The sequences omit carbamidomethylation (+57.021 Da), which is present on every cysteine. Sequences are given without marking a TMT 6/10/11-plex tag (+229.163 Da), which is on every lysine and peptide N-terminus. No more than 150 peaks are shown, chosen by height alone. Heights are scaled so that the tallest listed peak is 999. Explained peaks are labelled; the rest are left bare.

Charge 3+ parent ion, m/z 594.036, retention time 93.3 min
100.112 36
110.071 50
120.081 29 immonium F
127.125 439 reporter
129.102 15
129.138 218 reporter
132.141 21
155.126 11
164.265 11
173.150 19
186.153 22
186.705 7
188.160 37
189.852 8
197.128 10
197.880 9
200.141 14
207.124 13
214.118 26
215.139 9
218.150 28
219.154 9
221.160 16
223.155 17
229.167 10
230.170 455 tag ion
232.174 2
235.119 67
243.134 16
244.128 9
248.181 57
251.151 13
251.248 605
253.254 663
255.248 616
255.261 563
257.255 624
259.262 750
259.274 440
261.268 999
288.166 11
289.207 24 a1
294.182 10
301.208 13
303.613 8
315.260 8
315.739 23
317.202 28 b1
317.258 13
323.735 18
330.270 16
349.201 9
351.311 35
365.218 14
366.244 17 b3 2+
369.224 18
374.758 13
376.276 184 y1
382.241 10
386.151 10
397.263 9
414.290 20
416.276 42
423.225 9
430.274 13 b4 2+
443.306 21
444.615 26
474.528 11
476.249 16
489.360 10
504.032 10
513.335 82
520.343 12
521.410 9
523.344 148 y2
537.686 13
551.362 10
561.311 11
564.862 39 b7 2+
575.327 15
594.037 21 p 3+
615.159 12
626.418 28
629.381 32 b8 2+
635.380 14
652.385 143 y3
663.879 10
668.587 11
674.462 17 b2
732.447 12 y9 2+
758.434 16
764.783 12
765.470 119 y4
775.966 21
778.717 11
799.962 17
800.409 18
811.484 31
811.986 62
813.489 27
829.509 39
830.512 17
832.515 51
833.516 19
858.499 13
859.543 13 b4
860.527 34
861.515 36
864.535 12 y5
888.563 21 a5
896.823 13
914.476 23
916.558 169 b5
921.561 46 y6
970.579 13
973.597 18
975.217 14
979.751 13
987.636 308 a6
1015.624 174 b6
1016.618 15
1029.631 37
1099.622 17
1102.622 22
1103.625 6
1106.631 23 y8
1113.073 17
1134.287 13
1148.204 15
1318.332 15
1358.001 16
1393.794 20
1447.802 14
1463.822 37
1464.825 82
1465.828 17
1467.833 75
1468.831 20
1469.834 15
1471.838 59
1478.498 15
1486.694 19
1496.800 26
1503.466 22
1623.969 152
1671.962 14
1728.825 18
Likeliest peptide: SKGQGVIEFK
ID confidence: strong, 90%
Calculated monoisotopic mass: 1779.0863 Da
Matched intensity: 26%
Protein's organism: Mytilus galloprovincialis

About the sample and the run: The sample analysed here came from Mytilus galloprovincialis. Recorded for this sample: material: oocytes; multiplexed conditions: seawater control, DMSO 1.5 M, ethylene glycol 1.5 M, each cryoprotectant with flash freezing or monitored slow freezing; fraction: 7. Proteins were cut into peptides with trypsin. Mass spectrometer used: LTQ Orbitrap Elite.